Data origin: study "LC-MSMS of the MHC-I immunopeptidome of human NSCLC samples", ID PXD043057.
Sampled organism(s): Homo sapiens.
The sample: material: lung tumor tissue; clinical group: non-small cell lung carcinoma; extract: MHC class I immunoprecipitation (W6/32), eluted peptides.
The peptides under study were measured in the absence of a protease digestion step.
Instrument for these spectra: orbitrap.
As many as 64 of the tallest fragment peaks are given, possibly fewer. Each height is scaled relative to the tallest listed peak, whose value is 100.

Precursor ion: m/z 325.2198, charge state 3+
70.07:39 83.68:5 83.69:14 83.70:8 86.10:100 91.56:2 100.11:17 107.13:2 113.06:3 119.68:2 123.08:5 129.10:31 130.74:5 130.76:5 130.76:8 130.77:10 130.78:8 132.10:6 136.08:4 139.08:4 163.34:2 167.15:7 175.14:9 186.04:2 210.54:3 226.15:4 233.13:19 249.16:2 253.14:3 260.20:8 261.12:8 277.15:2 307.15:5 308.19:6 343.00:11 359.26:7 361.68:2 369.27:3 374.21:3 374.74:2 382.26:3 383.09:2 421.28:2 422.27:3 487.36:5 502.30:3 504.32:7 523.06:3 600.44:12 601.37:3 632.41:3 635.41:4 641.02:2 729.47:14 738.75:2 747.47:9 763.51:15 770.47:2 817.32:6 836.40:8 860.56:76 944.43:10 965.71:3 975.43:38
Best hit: LPYLKVKL (confidence 85%); LPYLKVLK (confidence 10%)
Modified residues: none
Elemental formula: C49H84N10O10
Calculated monoisotopic mass: 972.6372 Da
Mass error: +0.4 ppm
Bonds covered: 7 of 7
Protein: Peroxisome assembly protein 12 (PEX12, O00623)
Organism: Homo sapiens
Neutral mass: 972.638 Da
Residues the ladder does not order: none
Peak labels under the best match: [(132.10, "y1"), (260.20, "y2"), (359.26, "y3"), (487.36, "y4"), (600.44, "y5"), (763.51, "y6"), (382.26, "y6^2"), (860.56, "y7"), (374.21, "b3"), (422.27, "y7-NH3^2"), (233.13, "PY-CO internal"), (249.16, "YL-CO internal"), (261.12, "PY internal"), (277.15, "YL internal"), (502.30, "PYLK internal"), (504.32, "YLKV internal"), (601.37, "PYLKV internal"), (729.47, "PYLKVK internal"), (70.07, "imm. P"), (86.10, "imm. L/I"), (136.08, "imm. Y")]